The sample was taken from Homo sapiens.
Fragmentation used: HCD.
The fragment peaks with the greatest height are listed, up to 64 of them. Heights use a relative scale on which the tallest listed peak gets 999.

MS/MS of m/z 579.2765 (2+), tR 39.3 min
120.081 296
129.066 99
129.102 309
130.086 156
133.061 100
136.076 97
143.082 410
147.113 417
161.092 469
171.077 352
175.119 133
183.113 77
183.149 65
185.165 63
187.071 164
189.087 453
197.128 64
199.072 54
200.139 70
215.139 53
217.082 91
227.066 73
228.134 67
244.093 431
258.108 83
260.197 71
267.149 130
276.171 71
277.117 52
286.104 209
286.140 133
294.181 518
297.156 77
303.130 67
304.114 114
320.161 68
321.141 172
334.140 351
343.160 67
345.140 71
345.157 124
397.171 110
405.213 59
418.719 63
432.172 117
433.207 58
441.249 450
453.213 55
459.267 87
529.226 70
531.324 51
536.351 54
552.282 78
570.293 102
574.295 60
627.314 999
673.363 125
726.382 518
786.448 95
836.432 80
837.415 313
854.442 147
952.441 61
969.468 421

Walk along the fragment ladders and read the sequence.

Taking the precursor at m/z 579.2765 with its charge of 2+, we get a neutral mass of 1156.538 Da.

y series, read from the C-terminus, starting from water plus a proton (19.018):
y1 147.113: +128.095 = K
y2 294.181: +147.068 = F
y3 441.249: +147.068 = F
y4 570.293: +129.044 = E
y5 627.314: +57.021 = G
y6 726.382: +99.068 = V
y7 854.442: +128.060 = Q
y8 969.468: +115.026 = D
Delta mass, final y ion to intact peptide (MH+): 188.08 = tentatively G + M, or S + T, order unknown

b ions, from the N-terminus, starting at a proton (1.007):
b2 189.087: +188.080 = tentatively G + M, or S + T, order unknown
b3 304.114: +115.027 = D
b4 432.172: +128.058 = Q

What the steps support is [gap 188.080]DQVGEFFK; they leave the rest open.

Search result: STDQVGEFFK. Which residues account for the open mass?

Gap 188.080 -> ST (188.080)
Its calculated mass is 1156.540 Da, and the precursor gives 1156.538.

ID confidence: 0.99
Assignments:
627.314: y5+
294.181: y2+
726.382: y6+
161.092: a2+
189.087: b2+
441.249: y3+
244.093: int DQ
969.468: y8+
147.113: y1+
171.077: b2-H2O+
334.140: int GEF
837.415: y7-NH3+
129.102: y1-H2O+
120.081: imm(F)
286.104: b3-H2O+
187.071: int GE
130.086: y1-NH3+
854.442: y7+
286.140: int VGE
432.172: b4+
304.114: b3+
570.293: y4+
217.082: int TD
836.432: y7-H2O+
552.282: y4-H2O+
276.171: y2-H2O+
345.140: int TDQ
200.139: int QV-CO
228.134: int QV
343.160: int DQV
418.719: y7-H2O++
952.441: y8-NH3+
433.207: int VGEF
199.072: int TD-H2O
277.117: int EF